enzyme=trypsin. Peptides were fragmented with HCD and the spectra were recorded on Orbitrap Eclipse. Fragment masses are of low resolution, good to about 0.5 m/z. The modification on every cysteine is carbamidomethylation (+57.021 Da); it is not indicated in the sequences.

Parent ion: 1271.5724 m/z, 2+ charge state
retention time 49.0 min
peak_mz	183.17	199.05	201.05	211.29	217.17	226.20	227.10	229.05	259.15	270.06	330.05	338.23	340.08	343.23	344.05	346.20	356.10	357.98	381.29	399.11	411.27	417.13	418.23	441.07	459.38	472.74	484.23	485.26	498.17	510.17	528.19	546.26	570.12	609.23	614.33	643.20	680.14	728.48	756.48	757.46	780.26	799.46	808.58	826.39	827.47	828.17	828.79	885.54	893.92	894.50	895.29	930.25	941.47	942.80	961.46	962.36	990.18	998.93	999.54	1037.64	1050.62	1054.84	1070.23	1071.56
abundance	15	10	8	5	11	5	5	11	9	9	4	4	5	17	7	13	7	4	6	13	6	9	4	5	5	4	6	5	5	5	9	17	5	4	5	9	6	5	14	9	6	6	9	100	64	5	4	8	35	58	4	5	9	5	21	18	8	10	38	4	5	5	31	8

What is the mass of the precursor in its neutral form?
Subtract 1.00728 from the m/z and multiply the result by 2: 2541.130 Da.

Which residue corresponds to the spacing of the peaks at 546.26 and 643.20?
Observed 96.94, residue mass 97.05, matched to proline (P).

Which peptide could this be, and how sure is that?
* EASEEPLPMETEEEDPKEEPVK - secure

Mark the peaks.
b2-H2O 183.17; b2 201.05; y2-NH3 229.05; b3-H2O 270.06; y3 343.23; b4-H2O 399.11; b4 417.13; b5-H2O 528.19; b5 546.26; b6 643.20; b7 756.48; y7 826.39; y7 M+1 827.47; y15(2+) 893.92; y8 941.47; y17-H2O(2+) 990.18; y17(2+) 998.93

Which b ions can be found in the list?
b2, b4, b5, b6 and b7.